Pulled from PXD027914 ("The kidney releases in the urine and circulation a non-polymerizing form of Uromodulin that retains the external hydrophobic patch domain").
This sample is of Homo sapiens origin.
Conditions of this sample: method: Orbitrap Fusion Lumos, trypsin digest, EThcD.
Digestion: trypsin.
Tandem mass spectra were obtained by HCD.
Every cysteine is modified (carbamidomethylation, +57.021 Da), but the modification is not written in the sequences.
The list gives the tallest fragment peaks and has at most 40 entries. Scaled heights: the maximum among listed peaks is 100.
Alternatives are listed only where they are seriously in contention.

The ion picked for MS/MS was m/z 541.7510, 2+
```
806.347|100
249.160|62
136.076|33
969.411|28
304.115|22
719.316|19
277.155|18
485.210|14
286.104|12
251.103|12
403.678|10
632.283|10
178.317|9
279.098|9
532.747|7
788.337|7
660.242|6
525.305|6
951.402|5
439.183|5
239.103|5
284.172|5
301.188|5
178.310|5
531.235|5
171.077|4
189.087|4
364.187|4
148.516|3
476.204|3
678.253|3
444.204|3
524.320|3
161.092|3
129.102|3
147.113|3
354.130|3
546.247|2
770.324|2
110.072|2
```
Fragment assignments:
imm(H)	110.07
y1-18	129.10
imm(Y)	136.08
y1	147.11
int(ST-28)	161.09
int(ST-18)	171.08
int(ST)	189.09
a2	249.16
int(YS)	251.10
b2	277.16
y2	284.17
b3	364.19
y7^2+	403.68
int(YSST)	439.18
y3	444.20
y8-18^2+	476.20
y8^2+	485.21
y4	531.24
precursor-18^2+	532.75
y5	632.28
y6	719.32
y7-18	788.34
y7	806.35
y8-18	951.40
y8	969.41
Leading candidate: IYSSTSCHK [firm, 99%]
Molecular formula: C45H71N13O16S; Calculated mass: 1081.4862 Da; Mass error: +1.1 ppm; Matched intensity: 79%; Bond coverage: 8 of 8; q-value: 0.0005; From protein: Pro-cathepsin H (CTSH, P09668); Taxon: Homo sapiens; Precursor neutral mass: 1081.487 Da